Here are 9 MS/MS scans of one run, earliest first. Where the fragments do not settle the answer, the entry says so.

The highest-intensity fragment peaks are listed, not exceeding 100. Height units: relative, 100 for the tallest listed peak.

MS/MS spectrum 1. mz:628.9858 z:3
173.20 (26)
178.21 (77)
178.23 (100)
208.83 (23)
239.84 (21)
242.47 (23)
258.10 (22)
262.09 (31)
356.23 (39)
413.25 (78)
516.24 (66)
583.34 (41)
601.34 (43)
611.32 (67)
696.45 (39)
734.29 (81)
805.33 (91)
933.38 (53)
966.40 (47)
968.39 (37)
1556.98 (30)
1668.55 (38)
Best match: K(+114.04)IQVLQQQADDAEER, probability 90%
Elemental formula: C77H129N25O30
Monoisotopic mass: 1883.9337 Da
Error: +1.0 ppm
Intensity explained: 28%
Observed mass: 1883.936 Da
Fragment ions: y7 at 805.33 | y6 at 734.29 | y8 at 933.38 | b5 at 696.45 | b2 at 356.23

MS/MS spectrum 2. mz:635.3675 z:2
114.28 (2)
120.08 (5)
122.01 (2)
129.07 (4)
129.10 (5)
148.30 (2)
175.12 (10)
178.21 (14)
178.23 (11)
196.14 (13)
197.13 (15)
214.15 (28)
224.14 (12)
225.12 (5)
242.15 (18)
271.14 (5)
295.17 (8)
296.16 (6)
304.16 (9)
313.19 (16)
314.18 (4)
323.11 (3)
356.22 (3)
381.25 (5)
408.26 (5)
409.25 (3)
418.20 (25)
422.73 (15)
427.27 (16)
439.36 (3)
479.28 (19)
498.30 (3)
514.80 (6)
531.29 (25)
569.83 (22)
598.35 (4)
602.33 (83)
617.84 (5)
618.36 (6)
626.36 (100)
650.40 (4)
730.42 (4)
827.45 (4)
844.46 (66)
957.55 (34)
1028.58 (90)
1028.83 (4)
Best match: QLALK(+114.04)ALNER, probability 99%
Elemental formula: C54H96N18O17
Monoisotopic mass: 1268.7201 Da
Error: +0.3 ppm
Intensity explained: 81%
Observed mass: 1268.720 Da
Fragment ions: prec-18^2 at 626.36 | y8 at 1028.58 | y5 at 602.33 | y6 at 844.46 | y7 at 957.55 | a2 at 214.15 | y4 at 531.29 | y3 at 418.20 | y7^2 at 479.28 | b2 at 242.15 | int. ALK(+114.04) at 427.27 | b3 at 313.19 | y6^2 at 422.73 | b2-18 at 224.14 | y1 at 175.12 | y2 at 304.16 | b3-18 at 295.17 | b3-17 at 296.16 | y8^2 at 514.80 | b4-18 at 408.26 | b2-17 at 225.12 | int. K(+114.04)A at 314.18 | b5-18 at 650.40 | int. ALK(+114.04)A at 498.30 | b4-17 at 409.25

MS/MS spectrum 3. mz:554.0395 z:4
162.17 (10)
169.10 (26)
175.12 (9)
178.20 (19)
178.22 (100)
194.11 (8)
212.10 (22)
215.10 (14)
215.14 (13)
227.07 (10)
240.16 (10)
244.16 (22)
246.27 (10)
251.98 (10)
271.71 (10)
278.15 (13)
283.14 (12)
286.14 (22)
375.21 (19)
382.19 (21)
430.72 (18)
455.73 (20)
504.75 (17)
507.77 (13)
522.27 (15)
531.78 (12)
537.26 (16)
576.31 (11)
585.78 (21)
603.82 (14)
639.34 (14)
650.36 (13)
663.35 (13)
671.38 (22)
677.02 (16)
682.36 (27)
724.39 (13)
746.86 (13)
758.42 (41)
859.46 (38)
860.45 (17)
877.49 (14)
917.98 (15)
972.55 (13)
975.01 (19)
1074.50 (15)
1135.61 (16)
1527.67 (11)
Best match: APPNATLEHFYLTSGK(+114.04)QPK, probability 90%
Elemental formula: C100H153N27O30
Monoisotopic mass: 2212.1277 Da
Error: +0.6 ppm
Intensity explained: 25%
Observed mass: 2212.129 Da
Fragment ions: y6 at 758.42 | y7 at 859.46 | y17^3 at 682.36 | b2 at 169.10 | y5 at 671.38 | y2 at 244.16 | y9 at 1135.61 | y8 at 972.55 | int. PNA at 283.14

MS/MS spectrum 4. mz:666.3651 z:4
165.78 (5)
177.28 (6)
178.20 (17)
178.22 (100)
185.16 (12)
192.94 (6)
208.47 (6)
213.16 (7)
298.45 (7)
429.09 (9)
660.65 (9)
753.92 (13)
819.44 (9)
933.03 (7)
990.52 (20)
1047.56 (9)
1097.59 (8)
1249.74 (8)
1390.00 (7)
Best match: VLAGQTLDINMAGEPKPDRPK(+114.04)GLK, probability 50% or VLAGQTLDINMAGEPK(+114.04)PDRPKGLK, probability 35%
Observed mass: 2661.431 Da
Fragment ions under the best match: y17^2 at 990.52 | y13^2 at 753.92 | a2 at 185.16 | y14^2 at 819.44 | y10 at 1249.74 | y19^2 at 1097.59 | b2 at 213.16

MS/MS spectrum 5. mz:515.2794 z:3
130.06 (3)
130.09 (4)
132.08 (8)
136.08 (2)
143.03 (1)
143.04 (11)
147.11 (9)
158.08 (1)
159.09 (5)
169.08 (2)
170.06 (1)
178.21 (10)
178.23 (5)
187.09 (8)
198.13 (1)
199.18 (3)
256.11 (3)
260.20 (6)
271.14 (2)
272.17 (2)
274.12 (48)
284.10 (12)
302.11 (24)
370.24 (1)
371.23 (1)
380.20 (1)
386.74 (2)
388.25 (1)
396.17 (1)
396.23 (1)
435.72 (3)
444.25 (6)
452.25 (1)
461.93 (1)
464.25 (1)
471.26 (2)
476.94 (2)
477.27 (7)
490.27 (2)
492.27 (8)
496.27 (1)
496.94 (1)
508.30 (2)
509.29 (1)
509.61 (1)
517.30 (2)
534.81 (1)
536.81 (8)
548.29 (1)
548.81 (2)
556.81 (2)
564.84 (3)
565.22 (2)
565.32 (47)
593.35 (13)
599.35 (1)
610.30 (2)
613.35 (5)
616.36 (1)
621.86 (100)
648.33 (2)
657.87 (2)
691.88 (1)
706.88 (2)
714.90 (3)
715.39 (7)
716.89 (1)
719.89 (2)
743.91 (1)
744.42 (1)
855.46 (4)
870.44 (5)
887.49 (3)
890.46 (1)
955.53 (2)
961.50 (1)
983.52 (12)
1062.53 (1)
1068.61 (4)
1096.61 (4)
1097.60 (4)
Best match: DWIK(+114.04)DRVEQIK, probability 99%
Elemental formula: C68H110N20O21
Monoisotopic mass: 1542.8154 Da
Error: +0.6 ppm
Intensity explained: 60%
Observed mass: 1542.816 Da
Fragment ions: y9^2 at 621.86 | a2 at 274.12 | y8^2 at 565.32 | b2 at 302.11 | b2-18 at 284.10 | y1 at 147.11 | y7^2 at 444.25 | y2 at 260.20 | y9-17^2 at 613.35 | immonium W at 159.09 | y1-17 at 130.09 | y7 at 887.49 | y10^2 at 714.90 | y10^3 at 476.94 | y6^2 at 386.74 | y8-17^2 at 556.81 | y4 at 517.30 | y3-17 at 371.23 | prec-17^3 at 509.61 | y3-18 at 370.24 | y3 at 388.25 | y5 at 616.36

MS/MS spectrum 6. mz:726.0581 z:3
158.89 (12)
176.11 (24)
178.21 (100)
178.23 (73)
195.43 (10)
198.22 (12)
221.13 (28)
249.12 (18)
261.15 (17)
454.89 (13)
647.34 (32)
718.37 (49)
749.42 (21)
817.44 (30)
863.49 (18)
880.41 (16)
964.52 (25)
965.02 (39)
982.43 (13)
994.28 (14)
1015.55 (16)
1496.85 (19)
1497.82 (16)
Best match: FTSDTKPIINK(+114.04)VASVAENK, probability 80% or FTSDTK(+114.04)PIINKVASVAENK, probability 10%
Observed mass: 2175.152 Da
Fragment ions under the best match: y7 at 718.37 | y17^2 M+1 at 965.02 | y6 at 647.34 | y8 at 817.44 | a2 at 221.13 | y17^2 at 964.52 | y13 at 1496.85 | b2 at 249.12 | y15^2 at 863.49 | y2 at 261.15

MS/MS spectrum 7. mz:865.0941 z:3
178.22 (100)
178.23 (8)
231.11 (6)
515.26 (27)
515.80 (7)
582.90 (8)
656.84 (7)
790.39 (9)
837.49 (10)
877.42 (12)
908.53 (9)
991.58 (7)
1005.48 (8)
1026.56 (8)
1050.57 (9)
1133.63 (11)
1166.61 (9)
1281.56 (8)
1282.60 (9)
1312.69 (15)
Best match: LK(+114.04)EHLTESLFFEQSFQPENR, probability 90%
Elemental formula: C116H173N31O37
Monoisotopic mass: 2592.2609 Da
Error: -0.2 ppm
Intensity explained: 27%
Observed mass: 2592.260 Da
Fragment ions: y4 at 515.26 | b10 at 1312.69 | y7 at 877.42 | y6 at 790.39 | y8 at 1005.48 | b10^2 at 656.84

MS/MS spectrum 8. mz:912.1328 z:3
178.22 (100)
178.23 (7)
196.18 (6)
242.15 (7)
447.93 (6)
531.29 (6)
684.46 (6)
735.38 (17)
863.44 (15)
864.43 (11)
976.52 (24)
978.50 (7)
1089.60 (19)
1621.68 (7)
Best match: GGGPTSSEQIM(+15.99)K(+114.04)TGALLLQGFIQDR, probability 60%
Observed mass: 2733.377 Da
Fragment ions: y8 at 976.52 | y9 at 1089.60 | y6 at 735.38 | y7 at 863.44 | int. GAL at 242.15 | y4 at 531.29

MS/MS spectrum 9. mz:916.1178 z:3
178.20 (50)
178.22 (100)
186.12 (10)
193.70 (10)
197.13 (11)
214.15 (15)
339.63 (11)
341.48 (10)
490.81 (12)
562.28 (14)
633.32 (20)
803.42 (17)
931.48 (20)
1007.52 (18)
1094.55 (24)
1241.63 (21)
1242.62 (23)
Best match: QLEFSEPDFVAK(+114.04)FYQAVAATAGKD, probability 90%
Elemental formula: C125H184N30O40
Monoisotopic mass: 2745.3286 Da
Error: +1.1 ppm
Intensity explained: 34%
Observed mass: 2745.332 Da
Fragment ions: y11 at 1094.55 | y12 at 1241.63 | y7 at 633.32 | y10 at 931.48 | y9 at 803.42 | a2 at 214.15 | y6 at 562.28

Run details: The sample material stems from Homo sapiens. Experimental condition: strain: HEK293T; material: cells; genotype: mysterin RING finger and RZ finger mutant (H4014N/H4509A) overexpression; extract: K-ε-GG ubiquitin remnant peptide enrichment. The digest was prepared with trypsin. Peptides were fragmented with HCD and the spectra were recorded on Orbitrap Fusion Lumos.